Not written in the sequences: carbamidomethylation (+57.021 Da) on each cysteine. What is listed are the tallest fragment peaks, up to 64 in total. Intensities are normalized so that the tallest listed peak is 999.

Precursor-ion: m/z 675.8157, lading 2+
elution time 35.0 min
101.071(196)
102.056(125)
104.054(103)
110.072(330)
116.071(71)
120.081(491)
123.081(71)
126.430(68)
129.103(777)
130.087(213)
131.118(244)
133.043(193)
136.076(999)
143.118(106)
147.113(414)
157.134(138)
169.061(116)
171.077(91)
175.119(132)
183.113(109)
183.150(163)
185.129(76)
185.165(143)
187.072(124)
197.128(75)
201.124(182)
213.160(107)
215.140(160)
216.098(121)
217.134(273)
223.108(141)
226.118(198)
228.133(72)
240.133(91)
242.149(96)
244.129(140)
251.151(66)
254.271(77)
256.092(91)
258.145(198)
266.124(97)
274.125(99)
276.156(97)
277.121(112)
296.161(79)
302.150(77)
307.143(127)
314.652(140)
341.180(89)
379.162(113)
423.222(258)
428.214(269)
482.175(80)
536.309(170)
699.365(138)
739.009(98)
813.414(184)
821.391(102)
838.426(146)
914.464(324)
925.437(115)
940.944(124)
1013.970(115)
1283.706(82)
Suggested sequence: EGSYTNYLFEK, 99%
PTMs: none; Elemental formula: C62H87N13O21; Calculated mass: 1349.6139 Da; Matched intensity: 45%; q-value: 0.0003; Source protein: Histidine biosynthesis bifunctional protein HisIE (hisE, B0MDQ3); Location: 341-351; Precursor neutral mass: 1349.617 Da; Order not fixed by the main ion series: E1-G2, S3-Y4
Peak labels:
y1 +K 147.113
y2 +E 276.156
y3 +F 423.222
y4 +L 536.309
y5 +Y 699.365
y6 +N 813.414
y7 +T 914.464
b2 +EG 187.072
y1-H2O 129.103
y1-NH3 130.087
y2-H2O 258.145
b2-H2O 169.061
b3-H2O 256.092
a1 102.056
int. YTN 379.162
immonium F 120.081
immonium Y 136.076

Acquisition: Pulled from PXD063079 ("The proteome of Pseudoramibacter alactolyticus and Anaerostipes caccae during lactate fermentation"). Organisms in this study: Anaerostipes caccae and Pseudoramibacter alactolyticus. Experimental condition: material: cells; time: mid-exponential phase. Proteins were cut into peptides with trypsin. Tandem mass spectra were obtained on Q Exactive by means of HCD fragmentation.